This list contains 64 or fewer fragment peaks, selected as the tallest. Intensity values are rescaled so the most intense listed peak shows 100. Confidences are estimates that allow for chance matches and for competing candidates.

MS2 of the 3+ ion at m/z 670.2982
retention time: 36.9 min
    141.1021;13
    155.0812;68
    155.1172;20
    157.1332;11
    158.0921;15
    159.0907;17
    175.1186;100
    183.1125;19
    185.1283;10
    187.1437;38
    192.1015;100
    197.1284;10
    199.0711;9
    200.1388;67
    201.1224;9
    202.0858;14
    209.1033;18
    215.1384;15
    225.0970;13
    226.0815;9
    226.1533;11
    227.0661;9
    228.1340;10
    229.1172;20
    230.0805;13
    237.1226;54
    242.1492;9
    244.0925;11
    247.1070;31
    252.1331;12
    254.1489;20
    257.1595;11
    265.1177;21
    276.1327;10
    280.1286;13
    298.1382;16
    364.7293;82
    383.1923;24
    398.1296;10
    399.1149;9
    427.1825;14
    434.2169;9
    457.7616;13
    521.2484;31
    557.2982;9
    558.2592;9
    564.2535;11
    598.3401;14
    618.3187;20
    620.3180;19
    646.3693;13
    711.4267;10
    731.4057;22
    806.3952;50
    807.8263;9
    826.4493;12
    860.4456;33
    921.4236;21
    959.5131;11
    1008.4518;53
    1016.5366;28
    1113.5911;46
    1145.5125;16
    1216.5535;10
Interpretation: YTIQDGDAHSDWVSC(+57.02)VR (high, 99%)
Chemical formula: C85H125N25O30S
Calculated mass: 2007.8745 Da
Error: -0.9 ppm
Assignments:
| m/z | ion |
|---|---|
| 158.09 | y1-NH3+ |
| 159.09 | imm. W |
| 175.12 | y1+ |
| 237.12 | a2+ |
| 244.09 | int GDA |
| 247.11 | b2-H2O+ |
| 257.16 | y2-NH3+ |
| 265.12 | b2+ |
| 434.22 | y3+ |
| 521.25 | y4+ |
| 564.25 | y9-H2O++ |
| 620.32 | y5+ |
| 806.40 | y6+ |
| 807.83 | y14-NH3++ |
| 921.42 | y7+ |
| 1008.45 | y8+ |
| 1145.51 | y9+ |
| 1216.55 | y10+ |

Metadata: Cleavage enzyme: trypsin. Fragmentation method: HCD.